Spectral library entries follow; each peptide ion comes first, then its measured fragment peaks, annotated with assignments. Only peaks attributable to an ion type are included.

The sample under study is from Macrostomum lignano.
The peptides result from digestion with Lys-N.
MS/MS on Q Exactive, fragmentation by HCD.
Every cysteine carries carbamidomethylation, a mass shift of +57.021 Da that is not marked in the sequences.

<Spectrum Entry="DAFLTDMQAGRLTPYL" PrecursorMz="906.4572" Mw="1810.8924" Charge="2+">
<mz_array>101.072 104.053 120.081 136.076 159.077 171.113 187.072 197.129 199.108 215.140 233.129 233.165 261.124 261.159 295.166 312.156 330.166 334.140 392.219 447.224 493.265 530.262 548.273 762.454 819.474 890.512 1018.569 1149.610 1206.559 1264.637 1291.654 1319.644 1348.668 1365.685 1392.695 1402.684 1420.689 1478.768</mz_array>
<intensity_array>3.1 2.4 100.0 21.5 7.1 3.2 19.4 3.0 3.8 5.1 63.8 8.2 49.8 6.4 28.5 2.4 3.5 56.0 52.4 8.5 6.1 2.4 4.1 2.6 14.9 13.2 12.9 15.1 8.1 14.5 5.0 3.2 3.9 26.5 17.4 5.7 19.0 4.2</intensity_array>
<label>"Imm-Q" "Imm-M" "Imm-F" "Imm-Y" "a2+" "TP-CO internal" "b2+" "LT-H2O internal" "TP internal" "LT internal" "PY-CO internal" "FL-CO internal" "PY internal" "FL internal" "y2+" "LTD-H2O internal" "LTD internal" "b3+" "y3+" "b4+" "y4+" "b5-H2O+" "b5+" "y6+" "y7+" "y8+" "y9+" "y10+" "b11+" "y11+" "a12+" "b12+" "y12-NH3+" "y12+" "a13+" "b13-H2O+" "b13+" "y13+"</label>
</Spectrum>
Estimated confidence: 99%

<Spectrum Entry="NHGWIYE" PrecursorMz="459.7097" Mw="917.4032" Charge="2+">
<mz_array>102.056 110.072 130.050 136.076 148.061 159.092 195.088 224.115 235.083 244.108 252.109 291.120 292.104 293.114 309.131 311.124 357.193 381.167 467.216 478.183 495.211 580.300 591.267 608.295</mz_array>
<intensity_array>10.3 12.4 15.9 100.0 31.1 3.7 1.7 1.8 8.3 2.2 26.3 1.4 5.6 1.5 26.1 13.1 2.5 2.3 11.5 4.3 25.0 4.7 2.4 14.7</intensity_array>
<label>"Imm-E" "Imm-H" "y1-H2O+" "Imm-Y" "y1+" "Imm-W" "HG internal" "a2+" "b2-NH3+" "GW internal" "b2+" "b3-H2O+" "b3-NH3+" "y2-H2O+" "b3+" "y2+" "GWI internal" "HGW internal" "a4+" "b4-NH3+" "b4+" "a5+" "b5-NH3+" "b5+"</label>
</Spectrum>
Estimated confidence: 99%

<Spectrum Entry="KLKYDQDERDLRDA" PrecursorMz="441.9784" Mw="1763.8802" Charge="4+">
<mz_array>101.072 101.108 102.056 112.087 136.076 205.083 224.176 225.160 242.187 316.176 361.183 373.202 401.178 428.717 429.208 437.723 474.268 495.237 508.575 520.278 546.269 550.261 550.753 559.266 589.296 616.780 689.800 698.312 762.359</mz_array>
<intensity_array>6.7 8.7 6.4 4.1 47.0 4.1 6.3 11.9 16.2 7.3 6.7 11.2 8.5 8.8 5.6 100.0 33.3 16.2 7.9 4.3 5.7 4.2 21.6 23.9 7.0 14.0 4.6 49.3 10.0</intensity_array>
<label>"Imm-Q" "a1+" "Imm-E" "Imm-R-NH3" "Imm-Y" "y2+" "b2-H2O+" "b2-NH3+" "b2+" "b5-NH3++" "y3+" "y6++" "DER internal" "y7-H2O++" "y7-NH3++" "y7++" "y4+" "y8++" "y12+++" "LKYD internal" "y13+++" "y9-H2O++" "y9-NH3++" "y9++" "y5+" "y10++" "y11-NH3++" "y11++" "y12++"</label>
</Spectrum>
Estimated confidence: 99%

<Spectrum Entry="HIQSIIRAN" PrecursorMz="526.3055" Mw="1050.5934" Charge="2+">
<mz_array>110.072 133.061 216.098 223.156 242.150 251.151 311.172 329.182 343.172 360.199 361.199 379.209 392.229 424.759 442.265 456.257 466.240 473.284 517.792 561.315 569.341 579.326 586.368 656.373 673.400 783.448 784.433 801.459 897.516 914.543</mz_array>
<intensity_array>88.4 1.7 1.4 100.0 1.7 40.7 2.3 3.4 2.5 2.2 15.8 1.6 1.0 3.1 1.1 2.2 1.2 3.6 8.3 1.4 1.1 1.6 2.7 5.8 16.1 4.9 29.2 54.4 8.6 19.6</intensity_array>
<label>"Imm-H" "y1+" "QS internal" "a2+" "IQ internal" "b2+" "IQS-H2O internal" "IQS internal" "y3-NH3+" "y3+" "b3-H2O+" "b3+" "y7-H2O++" "b7++" "IQSI internal" "y4-NH3+" "b4+" "y4+" "p-NH3++" "b5-H2O+" "y5-NH3+" "b5+" "y5+" "y6-NH3+" "y6+" "y7-H2O+" "y7-NH3+" "y7+" "y8-NH3+" "y8+"</label>
</Spectrum>
Estimated confidence: 99%